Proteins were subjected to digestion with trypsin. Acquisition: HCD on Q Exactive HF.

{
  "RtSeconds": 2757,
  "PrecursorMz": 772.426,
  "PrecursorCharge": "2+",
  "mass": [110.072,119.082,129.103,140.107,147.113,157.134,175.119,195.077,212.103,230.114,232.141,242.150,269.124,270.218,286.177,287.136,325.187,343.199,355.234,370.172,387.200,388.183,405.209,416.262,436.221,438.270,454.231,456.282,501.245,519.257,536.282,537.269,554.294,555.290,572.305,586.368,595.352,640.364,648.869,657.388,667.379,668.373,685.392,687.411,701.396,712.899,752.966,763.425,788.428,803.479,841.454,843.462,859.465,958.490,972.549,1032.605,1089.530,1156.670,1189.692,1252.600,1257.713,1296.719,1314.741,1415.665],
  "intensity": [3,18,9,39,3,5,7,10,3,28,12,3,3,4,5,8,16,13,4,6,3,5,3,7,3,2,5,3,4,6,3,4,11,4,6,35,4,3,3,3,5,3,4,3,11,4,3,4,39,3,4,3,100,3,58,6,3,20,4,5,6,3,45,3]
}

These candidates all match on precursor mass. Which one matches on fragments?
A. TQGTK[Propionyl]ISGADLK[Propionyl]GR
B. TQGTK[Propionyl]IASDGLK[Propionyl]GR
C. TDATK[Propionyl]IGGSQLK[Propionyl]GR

Best fit: B
Matched b and y ions stand at 13 for A, 18 for B and 3 for C.

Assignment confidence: good, 90%
Peak labels: 175.119 y1 | 212.103 b2-H2O | 230.114 b2 | 232.141 y2 | 242.150 int. K[Propionyl]G | 269.124 b3-H2O | 286.177 int. TK[Propionyl] | 287.136 b3 | 325.187 int. GTK[Propionyl]-H2O | 343.199 int. GTK[Propionyl] | 355.234 int. GLK[Propionyl] | 370.172 b4-H2O | 388.183 b4 | 416.262 y3 | 456.282 int. GTK[Propionyl]I | 554.294 b5-H2O | 572.305 b5 | 586.368 y5 | 648.869 y12-H2O^2 | 667.379 b6-H2O | 685.392 b6 | 701.396 y6 | 712.899 y13-H2O^2 | 763.425 parent-H2O^2 | 788.428 y7 | 841.454 y8-H2O | 843.462 b8 | 859.465 y8 | 958.490 b9 | 972.549 y9 | 1156.670 y10 | 1257.713 y11 | 1296.719 y12-H2O | 1314.741 y12